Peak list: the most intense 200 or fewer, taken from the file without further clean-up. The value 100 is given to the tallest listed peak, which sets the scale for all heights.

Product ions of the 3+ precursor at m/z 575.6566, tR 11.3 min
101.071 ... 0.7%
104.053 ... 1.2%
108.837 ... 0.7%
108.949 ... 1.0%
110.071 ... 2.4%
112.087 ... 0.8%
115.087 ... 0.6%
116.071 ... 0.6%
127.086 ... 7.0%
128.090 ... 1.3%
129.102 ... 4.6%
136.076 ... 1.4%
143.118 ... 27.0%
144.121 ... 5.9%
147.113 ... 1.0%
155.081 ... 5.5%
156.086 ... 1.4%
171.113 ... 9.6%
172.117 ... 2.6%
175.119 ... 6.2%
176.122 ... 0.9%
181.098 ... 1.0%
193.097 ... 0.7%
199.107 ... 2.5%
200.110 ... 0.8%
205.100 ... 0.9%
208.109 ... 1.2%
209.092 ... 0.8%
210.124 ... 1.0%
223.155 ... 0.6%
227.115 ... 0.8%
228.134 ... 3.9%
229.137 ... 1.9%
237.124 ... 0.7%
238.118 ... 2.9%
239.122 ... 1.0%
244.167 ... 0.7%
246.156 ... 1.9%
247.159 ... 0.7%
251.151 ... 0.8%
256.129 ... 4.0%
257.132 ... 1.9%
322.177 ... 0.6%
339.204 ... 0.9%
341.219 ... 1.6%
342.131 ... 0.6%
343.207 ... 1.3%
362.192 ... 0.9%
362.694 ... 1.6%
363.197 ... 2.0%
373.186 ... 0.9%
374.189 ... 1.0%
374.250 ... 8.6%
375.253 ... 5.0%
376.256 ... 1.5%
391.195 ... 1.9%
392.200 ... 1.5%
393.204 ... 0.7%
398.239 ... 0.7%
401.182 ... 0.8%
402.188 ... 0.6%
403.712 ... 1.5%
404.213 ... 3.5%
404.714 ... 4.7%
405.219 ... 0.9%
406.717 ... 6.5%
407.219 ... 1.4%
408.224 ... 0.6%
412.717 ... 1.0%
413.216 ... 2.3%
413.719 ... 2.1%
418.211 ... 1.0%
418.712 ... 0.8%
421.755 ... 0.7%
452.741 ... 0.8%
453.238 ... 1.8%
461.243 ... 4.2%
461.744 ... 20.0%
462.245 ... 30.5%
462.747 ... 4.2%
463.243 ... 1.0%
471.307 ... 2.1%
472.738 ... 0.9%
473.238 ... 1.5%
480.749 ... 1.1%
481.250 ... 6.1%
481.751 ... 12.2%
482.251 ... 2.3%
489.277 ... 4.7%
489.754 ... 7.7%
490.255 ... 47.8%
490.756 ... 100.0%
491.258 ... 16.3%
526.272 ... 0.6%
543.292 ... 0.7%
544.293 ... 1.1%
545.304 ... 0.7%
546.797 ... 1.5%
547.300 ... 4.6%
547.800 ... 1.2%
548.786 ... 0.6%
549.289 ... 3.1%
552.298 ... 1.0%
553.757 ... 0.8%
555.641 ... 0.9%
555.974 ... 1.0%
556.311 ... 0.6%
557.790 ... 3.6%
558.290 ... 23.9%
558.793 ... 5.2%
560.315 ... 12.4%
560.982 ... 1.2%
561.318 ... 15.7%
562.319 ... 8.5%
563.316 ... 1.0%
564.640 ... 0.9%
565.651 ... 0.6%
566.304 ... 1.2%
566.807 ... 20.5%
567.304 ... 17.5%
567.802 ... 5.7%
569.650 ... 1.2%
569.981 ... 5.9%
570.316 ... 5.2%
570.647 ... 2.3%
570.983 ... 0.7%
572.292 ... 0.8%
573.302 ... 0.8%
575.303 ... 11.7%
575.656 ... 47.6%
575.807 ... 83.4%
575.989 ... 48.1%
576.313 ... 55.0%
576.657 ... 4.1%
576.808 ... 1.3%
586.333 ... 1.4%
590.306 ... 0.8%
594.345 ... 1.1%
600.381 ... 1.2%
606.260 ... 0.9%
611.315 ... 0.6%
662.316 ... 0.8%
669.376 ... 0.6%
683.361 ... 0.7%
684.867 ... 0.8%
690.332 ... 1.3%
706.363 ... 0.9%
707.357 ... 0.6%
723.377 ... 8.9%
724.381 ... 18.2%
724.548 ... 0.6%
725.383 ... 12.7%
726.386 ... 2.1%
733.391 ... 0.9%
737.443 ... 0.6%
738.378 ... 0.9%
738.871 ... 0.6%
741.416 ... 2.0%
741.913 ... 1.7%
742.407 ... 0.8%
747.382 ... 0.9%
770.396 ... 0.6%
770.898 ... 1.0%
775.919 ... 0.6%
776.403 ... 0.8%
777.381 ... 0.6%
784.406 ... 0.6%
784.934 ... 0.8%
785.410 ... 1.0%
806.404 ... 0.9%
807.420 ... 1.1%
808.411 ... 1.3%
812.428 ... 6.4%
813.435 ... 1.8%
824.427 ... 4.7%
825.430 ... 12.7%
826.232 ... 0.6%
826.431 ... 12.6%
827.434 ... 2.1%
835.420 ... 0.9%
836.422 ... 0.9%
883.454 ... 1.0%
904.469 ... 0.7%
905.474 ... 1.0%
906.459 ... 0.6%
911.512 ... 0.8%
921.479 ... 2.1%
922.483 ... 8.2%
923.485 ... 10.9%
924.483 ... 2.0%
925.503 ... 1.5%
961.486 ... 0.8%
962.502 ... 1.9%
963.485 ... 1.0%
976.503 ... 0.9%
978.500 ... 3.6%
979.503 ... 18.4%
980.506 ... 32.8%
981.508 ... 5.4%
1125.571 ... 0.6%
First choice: SRICIIRGTMPHKGR
Posterior probability: 90%
Molecular formula: C72H129N27O18S2; Monoisotopic mass: 1723.9450 Da; Precursor mass error: +1.7 ppm; Cleavages seen: 7 of 14; Precursor neutral mass: 1723.948 Da; Residues the ladder does not order: S1-R2, C4-R7, G8-T9, P11-H12, K13-G14
Fragment annotation: 104.053: immonium M; 110.071: immonium H; 112.087: immonium R-NH3; 175.119: y1; 176.122: y1 13C; 227.115: b2-NH3; 343.207: y3-NH3; 363.197: y6++; 404.714: y7-H2O++; 405.219: y7-H2O++ 13C; 421.755: b7++; 557.790: b10-NH3++; 566.304: b10++; 569.650: parent-H2O+++; 569.981: parent-NH3+++; 570.316: parent-NH3+++ 13C; 570.647: parent-NH3+++ 13C2; 570.983: parent-NH3+++ 13C3; 575.656: parent+++; 575.989: parent+++ 13C; 594.345: y5; 669.376: b6-NH3; 683.361: b12++; 684.867: y12++; 741.416: y13++; 741.913: y13++ 13C; 775.919: b14++; 883.454: y8
Probable co-eluting peptide: GIGPTYADKAR (2+), giving 171.113: b2; 228.134: b3; 246.156: y2; 374.250: y3; 489.277: y4; 560.315: y5; 723.377: y6; 824.427: y7; 921.479: y8; 978.500: y9

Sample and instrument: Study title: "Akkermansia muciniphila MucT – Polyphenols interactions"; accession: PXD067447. The sample was sourced from Akkermansia muciniphila ATCC BAA-835. Digestion: trypsin. Instrument: Orbitrap Exploris 480 (fragmentation by HCD).